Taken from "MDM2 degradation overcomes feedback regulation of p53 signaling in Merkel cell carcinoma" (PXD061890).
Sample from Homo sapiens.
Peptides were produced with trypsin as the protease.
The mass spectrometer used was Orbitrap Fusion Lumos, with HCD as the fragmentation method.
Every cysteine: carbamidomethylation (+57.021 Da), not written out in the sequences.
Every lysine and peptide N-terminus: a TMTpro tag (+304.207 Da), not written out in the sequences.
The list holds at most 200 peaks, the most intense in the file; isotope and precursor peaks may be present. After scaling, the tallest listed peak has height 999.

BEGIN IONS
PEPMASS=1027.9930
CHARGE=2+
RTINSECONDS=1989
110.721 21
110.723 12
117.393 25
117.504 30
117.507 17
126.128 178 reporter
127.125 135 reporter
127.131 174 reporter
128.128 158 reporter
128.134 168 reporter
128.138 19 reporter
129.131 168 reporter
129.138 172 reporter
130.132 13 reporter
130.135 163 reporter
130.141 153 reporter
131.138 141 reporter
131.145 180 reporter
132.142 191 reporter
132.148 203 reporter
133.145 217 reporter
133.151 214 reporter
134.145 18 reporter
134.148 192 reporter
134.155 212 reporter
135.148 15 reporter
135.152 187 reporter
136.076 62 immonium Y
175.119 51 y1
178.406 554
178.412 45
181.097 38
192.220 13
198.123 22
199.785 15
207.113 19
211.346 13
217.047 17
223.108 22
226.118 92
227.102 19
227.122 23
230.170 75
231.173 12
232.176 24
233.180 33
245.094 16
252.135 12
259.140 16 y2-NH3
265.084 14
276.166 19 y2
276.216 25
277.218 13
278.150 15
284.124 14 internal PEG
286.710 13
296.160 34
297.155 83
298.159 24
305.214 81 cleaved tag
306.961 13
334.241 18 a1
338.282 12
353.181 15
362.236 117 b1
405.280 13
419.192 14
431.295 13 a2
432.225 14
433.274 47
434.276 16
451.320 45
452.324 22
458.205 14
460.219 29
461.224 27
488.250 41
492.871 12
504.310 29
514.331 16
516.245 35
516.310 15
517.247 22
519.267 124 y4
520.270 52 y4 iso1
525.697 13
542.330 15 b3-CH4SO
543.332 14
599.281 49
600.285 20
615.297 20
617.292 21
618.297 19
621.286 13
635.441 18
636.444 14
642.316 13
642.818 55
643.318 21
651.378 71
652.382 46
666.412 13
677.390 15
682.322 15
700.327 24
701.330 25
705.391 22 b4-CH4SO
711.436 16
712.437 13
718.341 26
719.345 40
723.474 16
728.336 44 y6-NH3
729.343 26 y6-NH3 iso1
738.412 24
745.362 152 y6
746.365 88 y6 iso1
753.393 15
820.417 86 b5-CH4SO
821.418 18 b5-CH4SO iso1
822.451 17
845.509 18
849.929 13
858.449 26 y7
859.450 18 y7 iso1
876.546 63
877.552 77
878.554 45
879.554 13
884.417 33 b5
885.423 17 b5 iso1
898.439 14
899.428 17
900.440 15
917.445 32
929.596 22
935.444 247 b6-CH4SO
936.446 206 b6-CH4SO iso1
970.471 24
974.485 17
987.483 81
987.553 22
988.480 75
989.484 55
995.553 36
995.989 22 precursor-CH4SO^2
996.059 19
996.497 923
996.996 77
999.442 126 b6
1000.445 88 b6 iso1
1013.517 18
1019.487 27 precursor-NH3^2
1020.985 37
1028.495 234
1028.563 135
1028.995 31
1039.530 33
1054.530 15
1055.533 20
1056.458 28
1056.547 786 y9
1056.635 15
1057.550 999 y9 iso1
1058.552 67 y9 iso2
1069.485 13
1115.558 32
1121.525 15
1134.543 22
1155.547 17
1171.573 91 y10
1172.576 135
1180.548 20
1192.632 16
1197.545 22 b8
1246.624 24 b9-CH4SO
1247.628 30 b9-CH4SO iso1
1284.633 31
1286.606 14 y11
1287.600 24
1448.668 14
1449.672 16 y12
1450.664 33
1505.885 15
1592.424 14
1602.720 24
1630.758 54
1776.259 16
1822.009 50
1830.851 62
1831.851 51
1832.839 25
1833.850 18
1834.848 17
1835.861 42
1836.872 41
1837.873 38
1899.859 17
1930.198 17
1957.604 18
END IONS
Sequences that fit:
* GPM(ox)YDDPTLPEGWTR - 0.99
Formula: C85[13C]7H136N20[15N]2O29S; Calculated monoisotopic mass: 2053.9740 Da; Intensity explained: 56%; Bonds covered: 10 of 14; Source protein: Methyl-CpG-binding protein 2 (MECP2, P51608); Neutral mass: 2053.971 Da